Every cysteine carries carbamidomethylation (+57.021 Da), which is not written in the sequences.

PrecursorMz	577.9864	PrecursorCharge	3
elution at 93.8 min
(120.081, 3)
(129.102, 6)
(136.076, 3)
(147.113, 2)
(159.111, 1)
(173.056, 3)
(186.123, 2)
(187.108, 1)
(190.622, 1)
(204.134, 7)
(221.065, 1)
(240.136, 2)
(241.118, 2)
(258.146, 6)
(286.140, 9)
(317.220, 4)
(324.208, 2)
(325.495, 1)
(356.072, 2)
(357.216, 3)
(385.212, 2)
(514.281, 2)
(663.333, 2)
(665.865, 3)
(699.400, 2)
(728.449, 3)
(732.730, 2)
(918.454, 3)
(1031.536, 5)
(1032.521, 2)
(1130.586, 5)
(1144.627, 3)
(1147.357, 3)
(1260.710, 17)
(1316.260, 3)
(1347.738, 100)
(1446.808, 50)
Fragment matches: 129.102 = y1-H2O; 136.076 = imm. Y; 147.113 = y1; 159.111 = y3^2; 173.056 = b2; 186.123 = y2-H2O; 187.108 = y2-NH3; 204.134 = y2; 258.146 = a3; 286.140 = b3; 317.220 = y3; 357.216 = a4; 385.212 = b4; 665.865 = y14-NH3^2; 1260.710 = y13; 1347.738 = y14; 1446.808 = y15
Plausible peptides:
1) N[Deamidated]GLVSSVRGPGGGYLLGK, high
Elemental formula: C76H126N22O24; Precursor error: +3.4 ppm; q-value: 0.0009; Residues whose order the peaks leave open: N1-G2, S6-L15

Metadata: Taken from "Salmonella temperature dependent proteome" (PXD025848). Material from Salmonella enterica subsp. enterica serovar Typhimurium str. 14028S was analysed. Late-log cells lysed in 9.3 M urea; DTT reduction, iodoacetamide alkylation, LysC/trypsin digestion; nano-LC on PepMap C18 (50 cm, 180 min gradient) with Q Exactive Plus, data-dependent MS/MS, label-free quantification. Recorded for this sample: strain: 14028s (NCTC 12023); genotype: wild type; material: whole cell lysate; treatment: growth temperature 20 °C; medium: LB medium. Digestion: trypsin.